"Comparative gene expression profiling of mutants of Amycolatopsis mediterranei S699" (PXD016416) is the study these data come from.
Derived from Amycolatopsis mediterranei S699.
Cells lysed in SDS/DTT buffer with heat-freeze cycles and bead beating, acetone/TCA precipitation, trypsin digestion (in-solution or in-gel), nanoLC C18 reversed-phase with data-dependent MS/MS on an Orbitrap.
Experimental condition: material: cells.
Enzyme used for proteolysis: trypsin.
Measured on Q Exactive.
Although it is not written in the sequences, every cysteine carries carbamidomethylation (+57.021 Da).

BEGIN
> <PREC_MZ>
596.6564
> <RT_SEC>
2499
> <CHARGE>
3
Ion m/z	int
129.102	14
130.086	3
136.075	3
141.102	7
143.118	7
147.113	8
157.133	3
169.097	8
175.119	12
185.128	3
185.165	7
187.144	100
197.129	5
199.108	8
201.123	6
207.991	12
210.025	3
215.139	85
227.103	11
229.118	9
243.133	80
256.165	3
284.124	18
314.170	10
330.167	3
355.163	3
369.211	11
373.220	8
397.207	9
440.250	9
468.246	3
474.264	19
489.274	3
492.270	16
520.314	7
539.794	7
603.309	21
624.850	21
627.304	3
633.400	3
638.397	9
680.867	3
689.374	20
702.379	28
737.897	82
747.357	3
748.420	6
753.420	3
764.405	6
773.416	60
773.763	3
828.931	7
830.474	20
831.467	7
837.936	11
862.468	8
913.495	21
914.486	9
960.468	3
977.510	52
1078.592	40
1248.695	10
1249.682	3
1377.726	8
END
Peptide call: IEAPEGITFKVETPTR - 99%
Modifications: none
Elemental formula: C80H130N20O26
Calculated mass: 1786.9465 Da
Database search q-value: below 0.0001
Source protein: Large ribosomal subunit protein uL6 (rplF, A0A9R0NRB1)
Residues: 116-131
Taxon: Amycolatopsis mediterranei
Observed mass: 1786.947 Da
Residues whose order the peaks leave open: G6-I7, P14-T15
Fragment annotation: 215.139 is a(2)+; 737.897 is y(13)++; 243.133 is b(2)+; 773.416 is y(14)++; 1078.592 is y(9)+; 702.379 is y(6)+; 624.850 is y(11)++; 603.309 is y(5)+; 689.374 is y(12)++; 830.474 is y(7)+; 474.264 is y(4)+; 284.124 is internal PEG; 492.270 is y(13)+++; 175.119 is y(1)+; 227.103 is internal PE; 837.936 is y(15)++; 1248.695 is y(11)+; 314.170 is b(3)+; 397.207 is internal PEGI; 229.118 is internal VE; 373.220 is y(3)+; 1377.726 is y(12)+; 199.108 is internal TP; 169.097 is internal AP; 828.931 is y(15)-H2O++; 141.102 is internal AP-CO; 539.794 is y(9)++; 764.405 is y(14)-H2O++; 201.123 is internal VE-CO; 330.167 is internal VET; 489.274 is y(8)++; 355.163 is internal APEG